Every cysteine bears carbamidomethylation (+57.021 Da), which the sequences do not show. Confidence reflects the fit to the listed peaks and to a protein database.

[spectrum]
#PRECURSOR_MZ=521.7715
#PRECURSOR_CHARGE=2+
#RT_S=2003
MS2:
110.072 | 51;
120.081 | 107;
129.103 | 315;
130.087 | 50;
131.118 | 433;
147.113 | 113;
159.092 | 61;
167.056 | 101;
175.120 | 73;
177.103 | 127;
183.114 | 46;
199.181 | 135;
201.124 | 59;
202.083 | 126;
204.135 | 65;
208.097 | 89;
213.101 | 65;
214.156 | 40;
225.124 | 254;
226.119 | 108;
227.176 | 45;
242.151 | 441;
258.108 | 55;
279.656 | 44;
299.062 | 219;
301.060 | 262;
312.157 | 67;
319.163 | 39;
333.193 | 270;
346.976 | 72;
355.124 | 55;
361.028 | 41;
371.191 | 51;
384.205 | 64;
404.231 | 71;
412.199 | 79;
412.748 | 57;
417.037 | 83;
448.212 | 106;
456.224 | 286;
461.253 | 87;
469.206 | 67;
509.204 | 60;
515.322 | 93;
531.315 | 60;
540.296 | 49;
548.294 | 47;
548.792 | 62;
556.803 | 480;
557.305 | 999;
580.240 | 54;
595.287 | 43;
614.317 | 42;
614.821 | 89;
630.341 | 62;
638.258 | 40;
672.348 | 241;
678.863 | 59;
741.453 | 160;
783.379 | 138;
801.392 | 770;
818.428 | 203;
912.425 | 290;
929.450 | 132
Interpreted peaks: y_1 +K 147.113; y_2 +W 333.193; y_3 +A 404.231; y_4 +G 461.253; y_5(2+) +P 279.656; y_6 +N 672.348; y_7 +E 801.392; y_8 +Q 929.450; b_2 +LQ 242.151; b_3 +E 371.191; y_1-H2O 129.103; y_1-NH3 130.087; y_7-H2O 783.379; y_8-NH3 912.425; y_8-H2O(2+) 456.224; b_2-NH3 225.124; a_2 214.156; int(PGA) 226.119; int(PGAW) 412.199; int(QENP) 469.206; imm W 159.092
Proposed peptides:
1. LQENPGAWK: 0.99
PTMs: none
Chemical formula: C47H71N13O14
Monoisotopic mass: 1041.5243 Da
From protein: Protein KRBA1 (KRBA1, A5PL33)
Protein positions: 297-305
Organism: Homo sapiens
Order not fixed by the main ion series: none

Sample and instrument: Taxonomy: Homo sapiens. For digestion, trypsin was used. Ion dissociation was performed by HCD.